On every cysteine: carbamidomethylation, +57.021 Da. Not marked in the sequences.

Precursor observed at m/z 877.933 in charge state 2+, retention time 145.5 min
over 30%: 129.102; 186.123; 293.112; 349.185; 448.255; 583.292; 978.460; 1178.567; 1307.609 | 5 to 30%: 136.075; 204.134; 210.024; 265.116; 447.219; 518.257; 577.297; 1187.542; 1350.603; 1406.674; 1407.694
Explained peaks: 129.102 is y1-H2O+; 136.075 is imm Y; 186.123 is y2-H2O+; 204.134 is y2+; 349.185 is b3+; 447.219 is y4+; 448.255 is b4+; 518.257 is y5+; 577.297 is b5+; 978.460 is y9+; 1178.567 is y11+; 1307.609 is y12+; 1406.674 is y13+
Interpretation: YGKVESITDLMANEGK
Match probability: 90%
Modified residues: none
Molecular formula: C75H123N19O27S
Monoisotopic mass: 1753.8557 Da
Bonds covered: 7 of 15
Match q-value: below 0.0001
Protein: Sugar ABC transporter, periplasmic sugar-binding protein (PP_2264, Q88KM6)
Location: 142-157
Observed mass: 1753.851 Da
Residues the ladder does not order: Y1-K3, S6-I7, T8-M11, N13-E14, G15-K16

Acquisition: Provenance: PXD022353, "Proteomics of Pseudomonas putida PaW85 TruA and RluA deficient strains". Organism of origin: Pseudomonas putida KT2440. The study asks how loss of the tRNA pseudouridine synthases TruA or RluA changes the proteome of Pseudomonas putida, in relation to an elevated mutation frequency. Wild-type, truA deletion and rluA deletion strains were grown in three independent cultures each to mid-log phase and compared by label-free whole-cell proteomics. Cells grown in M9 glucose + casamino acids to mid-log (OD580 ~1.0); whole-cell proteome trypsin digested; label-free LC-MS/MS on Agilent 1200 nanoLC with LTQ Orbitrap XL; MaxQuant/Perseus quantification. Sample conditions: strain: PaW85 (KT2440 isogenic); material: whole cells; genotype: rluA deletion; medium: M9 glucose + casamino acids; time: mid-log phase. enzyme=trypsin. What were the spectra measured on? LTQ Orbitrap XL.